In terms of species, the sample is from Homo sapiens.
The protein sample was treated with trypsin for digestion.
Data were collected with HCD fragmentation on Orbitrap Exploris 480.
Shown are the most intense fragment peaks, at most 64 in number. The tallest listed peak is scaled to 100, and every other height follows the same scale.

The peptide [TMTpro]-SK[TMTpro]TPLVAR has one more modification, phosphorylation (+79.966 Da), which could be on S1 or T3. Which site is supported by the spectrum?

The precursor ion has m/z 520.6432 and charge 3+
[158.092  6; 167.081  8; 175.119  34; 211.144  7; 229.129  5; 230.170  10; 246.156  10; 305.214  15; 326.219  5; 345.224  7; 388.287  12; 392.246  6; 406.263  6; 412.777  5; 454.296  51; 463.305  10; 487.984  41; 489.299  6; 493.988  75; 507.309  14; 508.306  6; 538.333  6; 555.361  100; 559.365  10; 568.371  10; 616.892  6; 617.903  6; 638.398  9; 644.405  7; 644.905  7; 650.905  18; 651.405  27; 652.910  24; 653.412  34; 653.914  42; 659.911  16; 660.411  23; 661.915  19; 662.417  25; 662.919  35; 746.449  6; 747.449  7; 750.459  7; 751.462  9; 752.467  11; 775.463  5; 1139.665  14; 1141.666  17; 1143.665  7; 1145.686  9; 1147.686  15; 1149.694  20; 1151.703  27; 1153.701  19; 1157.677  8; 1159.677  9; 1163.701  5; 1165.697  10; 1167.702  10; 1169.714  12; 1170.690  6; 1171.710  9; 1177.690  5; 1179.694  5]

[TMTpro]-SK[TMTpro]T[Phospho]PLVAR, with T3 as the site. Placement on T3 fits b1 at 392.246 and b2^2 at 412.777; placement on S1 does not.

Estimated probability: 0.99
Peak identities:
ion	m/z
y1	175.12
y2	246.16
y3	345.22
y5	555.36
b1	392.25
b2^2	412.78
y1-NH3	158.09
y2-NH3	229.13
y5-NH3	538.33
y6-H3PO4	638.40
b3-H3PO4^2	454.30
b5-H3PO4^2	559.37
p-H3PO4^3	487.98
whole tag	305.21